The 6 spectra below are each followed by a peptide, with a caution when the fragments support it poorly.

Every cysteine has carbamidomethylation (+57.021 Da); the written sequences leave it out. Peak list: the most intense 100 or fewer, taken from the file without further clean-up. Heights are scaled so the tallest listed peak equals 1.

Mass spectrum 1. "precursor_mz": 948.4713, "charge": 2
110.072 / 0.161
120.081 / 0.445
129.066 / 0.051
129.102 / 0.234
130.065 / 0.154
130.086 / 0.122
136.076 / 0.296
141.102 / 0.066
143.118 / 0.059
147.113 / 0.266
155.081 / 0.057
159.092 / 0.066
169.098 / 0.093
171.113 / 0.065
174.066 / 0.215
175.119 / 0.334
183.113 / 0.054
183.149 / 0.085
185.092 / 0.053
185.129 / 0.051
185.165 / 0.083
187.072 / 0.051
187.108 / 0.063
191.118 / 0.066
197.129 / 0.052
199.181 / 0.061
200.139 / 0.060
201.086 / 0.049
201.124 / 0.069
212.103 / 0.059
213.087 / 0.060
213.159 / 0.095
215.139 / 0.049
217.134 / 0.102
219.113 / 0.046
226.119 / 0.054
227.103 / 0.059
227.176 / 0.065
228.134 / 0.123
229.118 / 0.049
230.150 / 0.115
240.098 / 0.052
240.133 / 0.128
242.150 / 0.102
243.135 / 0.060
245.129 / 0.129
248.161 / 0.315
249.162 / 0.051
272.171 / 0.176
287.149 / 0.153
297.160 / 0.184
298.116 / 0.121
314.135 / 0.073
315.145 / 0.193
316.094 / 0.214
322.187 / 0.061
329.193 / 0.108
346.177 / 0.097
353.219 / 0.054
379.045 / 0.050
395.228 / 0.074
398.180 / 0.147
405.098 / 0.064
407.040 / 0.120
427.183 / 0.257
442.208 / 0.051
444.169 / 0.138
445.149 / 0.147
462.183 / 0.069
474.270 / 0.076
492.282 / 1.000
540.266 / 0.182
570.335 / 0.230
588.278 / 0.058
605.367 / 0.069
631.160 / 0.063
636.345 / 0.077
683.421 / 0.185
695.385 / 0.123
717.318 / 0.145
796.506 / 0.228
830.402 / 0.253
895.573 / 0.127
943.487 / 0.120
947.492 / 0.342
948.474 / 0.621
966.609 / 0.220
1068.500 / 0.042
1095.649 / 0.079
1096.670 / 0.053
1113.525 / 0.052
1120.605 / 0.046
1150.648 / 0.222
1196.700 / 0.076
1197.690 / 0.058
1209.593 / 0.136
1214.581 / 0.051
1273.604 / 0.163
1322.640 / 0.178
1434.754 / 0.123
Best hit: unknown
Observed mass: 1894.928 Da

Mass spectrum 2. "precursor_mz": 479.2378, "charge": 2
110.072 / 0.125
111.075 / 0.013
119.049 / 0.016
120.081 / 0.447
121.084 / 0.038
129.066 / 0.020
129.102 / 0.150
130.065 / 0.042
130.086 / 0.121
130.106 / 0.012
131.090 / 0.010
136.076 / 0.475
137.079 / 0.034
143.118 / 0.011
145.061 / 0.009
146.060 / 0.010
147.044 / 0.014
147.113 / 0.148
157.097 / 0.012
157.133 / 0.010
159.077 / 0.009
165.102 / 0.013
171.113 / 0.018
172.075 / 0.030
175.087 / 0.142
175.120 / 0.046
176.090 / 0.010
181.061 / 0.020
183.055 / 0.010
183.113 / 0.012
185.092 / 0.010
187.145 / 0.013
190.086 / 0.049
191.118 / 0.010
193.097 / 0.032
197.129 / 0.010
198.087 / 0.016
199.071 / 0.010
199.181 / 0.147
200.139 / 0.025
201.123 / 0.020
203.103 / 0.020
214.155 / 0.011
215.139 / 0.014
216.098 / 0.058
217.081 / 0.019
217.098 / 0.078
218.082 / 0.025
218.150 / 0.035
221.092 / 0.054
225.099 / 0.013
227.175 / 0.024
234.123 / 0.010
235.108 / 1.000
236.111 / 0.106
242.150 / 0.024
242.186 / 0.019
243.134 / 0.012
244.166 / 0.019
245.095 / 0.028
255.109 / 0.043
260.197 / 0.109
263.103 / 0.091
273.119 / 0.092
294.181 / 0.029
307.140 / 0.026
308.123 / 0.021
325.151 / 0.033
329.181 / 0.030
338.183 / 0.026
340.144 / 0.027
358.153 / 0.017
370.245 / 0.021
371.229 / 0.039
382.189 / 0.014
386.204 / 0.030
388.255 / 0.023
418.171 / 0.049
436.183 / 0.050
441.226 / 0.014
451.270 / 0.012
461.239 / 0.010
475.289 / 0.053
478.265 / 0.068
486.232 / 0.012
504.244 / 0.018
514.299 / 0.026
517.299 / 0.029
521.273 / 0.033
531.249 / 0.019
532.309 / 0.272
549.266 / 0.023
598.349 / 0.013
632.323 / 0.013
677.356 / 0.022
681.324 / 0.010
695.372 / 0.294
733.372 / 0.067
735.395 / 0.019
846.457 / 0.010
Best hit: DFYGSQLK
Match confidence: highly likely
Molecular formula: C44H64N10O14
Precursor error: +0.7 ppm
Backbone bonds with an ion: 6 of 7
Observed mass: 956.461 Da
Ions assigned:
  120.08 imm. F
  121.08 imm. F isotope
  129.10 y1-H2O
  130.09 y1-NH3
  130.11 y1-H2O isotope
  131.09 y1-NH3 isotope
  136.08 imm. Y
  137.08 imm. Y isotope
  145.06 int. GS
  147.11 y1
  193.10 int. YG-CO
  198.09 int. SQ-H2O
  214.16 int. QL-CO
  216.10 int. SQ
  221.09 int. YG
  235.11 a2
  236.11 a2 isotope
  242.15 int. QL
  242.19 y2-H2O
  245.10 b2-H2O
  255.11 int. GSQ-H2O
  260.20 y2
  263.10 b2
  273.12 int. GSQ
  308.12 int. YGS
  329.18 int. SQL
  370.25 y3-H2O
  371.23 y3-NH3
  386.20 int. GSQL
  388.26 y3
  436.18 int. YGSQ
  475.29 y4
  514.30 y5-H2O
  532.31 y5
  677.36 y6-H2O
  695.37 y6

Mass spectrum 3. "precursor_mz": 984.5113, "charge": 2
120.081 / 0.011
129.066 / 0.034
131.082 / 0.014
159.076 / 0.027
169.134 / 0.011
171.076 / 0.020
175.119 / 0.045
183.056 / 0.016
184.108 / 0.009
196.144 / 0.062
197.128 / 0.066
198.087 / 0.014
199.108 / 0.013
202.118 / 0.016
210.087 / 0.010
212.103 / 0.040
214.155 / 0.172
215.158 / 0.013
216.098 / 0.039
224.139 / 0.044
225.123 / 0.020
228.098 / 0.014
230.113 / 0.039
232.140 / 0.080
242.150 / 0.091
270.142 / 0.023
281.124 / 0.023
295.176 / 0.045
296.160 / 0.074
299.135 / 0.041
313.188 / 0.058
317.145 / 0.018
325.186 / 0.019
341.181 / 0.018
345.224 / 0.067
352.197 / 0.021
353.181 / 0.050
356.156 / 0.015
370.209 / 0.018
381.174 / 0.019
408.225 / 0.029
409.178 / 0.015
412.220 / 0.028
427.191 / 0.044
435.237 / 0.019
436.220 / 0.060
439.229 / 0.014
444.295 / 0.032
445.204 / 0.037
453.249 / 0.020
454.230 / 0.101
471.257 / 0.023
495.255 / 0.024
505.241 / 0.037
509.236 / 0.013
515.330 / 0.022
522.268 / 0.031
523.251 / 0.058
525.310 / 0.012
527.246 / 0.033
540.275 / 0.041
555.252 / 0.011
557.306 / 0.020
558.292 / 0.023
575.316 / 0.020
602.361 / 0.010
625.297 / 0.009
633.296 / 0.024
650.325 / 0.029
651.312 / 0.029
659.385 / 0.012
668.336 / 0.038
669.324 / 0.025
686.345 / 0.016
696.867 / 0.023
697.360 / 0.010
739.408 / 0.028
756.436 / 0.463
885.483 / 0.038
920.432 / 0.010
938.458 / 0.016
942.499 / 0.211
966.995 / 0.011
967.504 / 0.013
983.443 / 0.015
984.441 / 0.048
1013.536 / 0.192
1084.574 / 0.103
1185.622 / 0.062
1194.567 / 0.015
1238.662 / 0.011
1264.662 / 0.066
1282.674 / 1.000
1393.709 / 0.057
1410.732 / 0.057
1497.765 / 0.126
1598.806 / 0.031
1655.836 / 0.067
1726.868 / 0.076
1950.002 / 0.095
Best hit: unassigned
Observed mass: 1967.008 Da

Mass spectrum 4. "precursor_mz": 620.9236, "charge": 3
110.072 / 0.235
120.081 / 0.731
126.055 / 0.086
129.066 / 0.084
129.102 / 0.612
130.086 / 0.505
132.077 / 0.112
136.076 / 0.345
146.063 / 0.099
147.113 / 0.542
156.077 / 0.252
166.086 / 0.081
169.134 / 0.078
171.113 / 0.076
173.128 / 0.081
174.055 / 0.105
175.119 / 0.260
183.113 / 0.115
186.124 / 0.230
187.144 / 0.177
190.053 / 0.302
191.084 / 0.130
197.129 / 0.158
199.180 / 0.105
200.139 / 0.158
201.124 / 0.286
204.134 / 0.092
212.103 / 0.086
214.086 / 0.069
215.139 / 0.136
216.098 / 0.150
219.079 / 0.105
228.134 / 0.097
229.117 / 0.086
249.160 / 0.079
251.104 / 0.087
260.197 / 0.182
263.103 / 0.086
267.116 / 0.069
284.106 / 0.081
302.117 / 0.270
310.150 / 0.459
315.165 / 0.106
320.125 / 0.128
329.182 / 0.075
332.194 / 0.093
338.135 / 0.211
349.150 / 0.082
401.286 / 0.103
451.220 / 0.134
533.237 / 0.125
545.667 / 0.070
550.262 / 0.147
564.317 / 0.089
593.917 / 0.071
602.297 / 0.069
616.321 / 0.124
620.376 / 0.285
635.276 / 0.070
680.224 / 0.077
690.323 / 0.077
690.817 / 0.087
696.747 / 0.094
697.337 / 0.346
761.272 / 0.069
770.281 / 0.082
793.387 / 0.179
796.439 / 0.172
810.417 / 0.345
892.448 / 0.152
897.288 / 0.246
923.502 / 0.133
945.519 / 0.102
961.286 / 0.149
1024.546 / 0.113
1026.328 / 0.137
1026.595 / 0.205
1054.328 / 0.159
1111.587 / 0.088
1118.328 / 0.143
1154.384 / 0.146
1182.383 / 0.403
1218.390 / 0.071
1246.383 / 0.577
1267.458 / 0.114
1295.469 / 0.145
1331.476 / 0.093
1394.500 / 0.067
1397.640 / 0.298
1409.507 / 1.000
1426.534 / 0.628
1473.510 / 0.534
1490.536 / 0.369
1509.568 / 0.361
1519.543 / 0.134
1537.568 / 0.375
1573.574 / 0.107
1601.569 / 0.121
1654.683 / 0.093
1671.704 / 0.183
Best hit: unknown
Observed mass: 1859.749 Da

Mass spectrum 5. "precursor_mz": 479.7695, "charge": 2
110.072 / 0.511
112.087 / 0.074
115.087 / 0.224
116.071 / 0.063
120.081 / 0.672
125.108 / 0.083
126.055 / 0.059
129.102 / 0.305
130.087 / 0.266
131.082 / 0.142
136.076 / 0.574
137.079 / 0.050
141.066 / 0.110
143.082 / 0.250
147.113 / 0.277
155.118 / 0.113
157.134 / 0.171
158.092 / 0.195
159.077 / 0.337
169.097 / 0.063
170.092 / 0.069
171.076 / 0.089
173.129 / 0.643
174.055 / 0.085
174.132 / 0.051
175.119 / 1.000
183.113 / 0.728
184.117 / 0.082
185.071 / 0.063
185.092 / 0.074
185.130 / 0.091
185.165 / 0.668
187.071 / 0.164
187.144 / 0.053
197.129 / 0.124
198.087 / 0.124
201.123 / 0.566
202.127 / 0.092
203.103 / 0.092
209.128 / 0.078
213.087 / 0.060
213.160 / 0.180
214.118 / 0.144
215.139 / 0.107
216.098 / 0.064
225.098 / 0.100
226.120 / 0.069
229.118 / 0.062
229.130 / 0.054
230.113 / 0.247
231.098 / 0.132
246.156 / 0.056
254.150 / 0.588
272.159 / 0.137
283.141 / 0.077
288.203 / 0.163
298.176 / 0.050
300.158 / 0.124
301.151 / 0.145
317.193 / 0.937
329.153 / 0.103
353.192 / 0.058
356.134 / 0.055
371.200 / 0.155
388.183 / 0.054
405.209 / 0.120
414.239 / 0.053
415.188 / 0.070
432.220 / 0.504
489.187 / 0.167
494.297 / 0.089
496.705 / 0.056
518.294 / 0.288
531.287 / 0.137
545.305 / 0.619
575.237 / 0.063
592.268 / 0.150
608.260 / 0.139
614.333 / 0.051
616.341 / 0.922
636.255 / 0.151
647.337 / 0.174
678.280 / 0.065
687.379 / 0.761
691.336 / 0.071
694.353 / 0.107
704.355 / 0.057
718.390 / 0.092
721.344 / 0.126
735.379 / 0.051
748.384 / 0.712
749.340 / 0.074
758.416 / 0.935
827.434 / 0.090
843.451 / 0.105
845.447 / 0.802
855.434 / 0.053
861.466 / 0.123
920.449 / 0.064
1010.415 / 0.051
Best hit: ALSAADLAAR
Match confidence: highly likely
Molecular formula: C40H71N13O14
Precursor error: +0.1 ppm
Backbone bonds with an ion: 7 of 9
Observed mass: 957.524 Da
Ions assigned:
  112.09 imm. R-NH3
  157.13 a2
  158.09 y1-NH3
  175.12 y1
  185.13 b2
  229.13 y2-NH3
  230.11 int. SAA
  246.16 y2
  254.15 b3-H2O
  272.16 b3
  300.16 y6-NH3²⁺
  317.19 y3
  414.24 b5
  545.31 y5
  616.34 y6
  687.38 y7

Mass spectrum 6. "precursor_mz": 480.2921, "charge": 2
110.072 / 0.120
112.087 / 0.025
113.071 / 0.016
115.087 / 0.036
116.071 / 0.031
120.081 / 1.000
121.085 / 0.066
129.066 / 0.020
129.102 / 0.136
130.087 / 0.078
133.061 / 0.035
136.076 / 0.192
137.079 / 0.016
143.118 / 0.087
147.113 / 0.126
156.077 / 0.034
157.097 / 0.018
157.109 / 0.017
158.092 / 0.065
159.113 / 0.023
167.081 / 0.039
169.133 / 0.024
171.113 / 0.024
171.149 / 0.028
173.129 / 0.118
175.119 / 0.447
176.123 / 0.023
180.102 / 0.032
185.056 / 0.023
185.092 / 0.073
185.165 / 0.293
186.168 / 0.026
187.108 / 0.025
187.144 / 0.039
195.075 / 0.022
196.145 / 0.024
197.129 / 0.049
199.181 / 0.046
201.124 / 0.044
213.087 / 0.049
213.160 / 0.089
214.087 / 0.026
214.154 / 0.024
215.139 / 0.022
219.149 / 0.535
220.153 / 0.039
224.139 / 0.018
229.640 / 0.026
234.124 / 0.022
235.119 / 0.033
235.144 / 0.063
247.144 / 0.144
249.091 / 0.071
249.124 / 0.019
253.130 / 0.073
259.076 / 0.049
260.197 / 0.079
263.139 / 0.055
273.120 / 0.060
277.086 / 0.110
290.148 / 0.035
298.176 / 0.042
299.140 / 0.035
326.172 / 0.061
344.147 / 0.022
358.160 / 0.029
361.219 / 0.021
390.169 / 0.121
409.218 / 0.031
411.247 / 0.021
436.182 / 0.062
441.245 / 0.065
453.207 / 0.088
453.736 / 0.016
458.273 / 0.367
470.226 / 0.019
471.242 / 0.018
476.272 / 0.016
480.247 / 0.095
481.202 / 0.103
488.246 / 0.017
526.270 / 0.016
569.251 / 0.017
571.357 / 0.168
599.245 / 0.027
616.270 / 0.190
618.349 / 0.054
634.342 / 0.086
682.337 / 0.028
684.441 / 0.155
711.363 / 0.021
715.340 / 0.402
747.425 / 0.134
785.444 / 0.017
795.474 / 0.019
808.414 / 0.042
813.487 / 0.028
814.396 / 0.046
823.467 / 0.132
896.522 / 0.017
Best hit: LVLGTSELK
Match confidence: more likely than not
Observed mass: 958.570 Da
Ions assigned:
  129.10 y1-H2O
  130.09 y1-NH3
  147.11 y1
  185.17 a2
  186.17 a2 isotope
  213.16 b2
  260.20 y2
  476.27 y4
  634.34 y6
  747.43 y7

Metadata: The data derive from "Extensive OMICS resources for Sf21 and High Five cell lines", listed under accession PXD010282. Species listed for the study: Spodoptera frugiperda and Trichoplusia ni. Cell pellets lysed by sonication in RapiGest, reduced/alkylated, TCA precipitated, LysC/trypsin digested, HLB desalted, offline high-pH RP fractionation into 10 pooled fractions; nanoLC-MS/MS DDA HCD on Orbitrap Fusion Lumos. Enzyme used for proteolysis: trypsin. Multiply charged fragments may be listed at their singly charged m/z, since the data were charge-deconvoluted.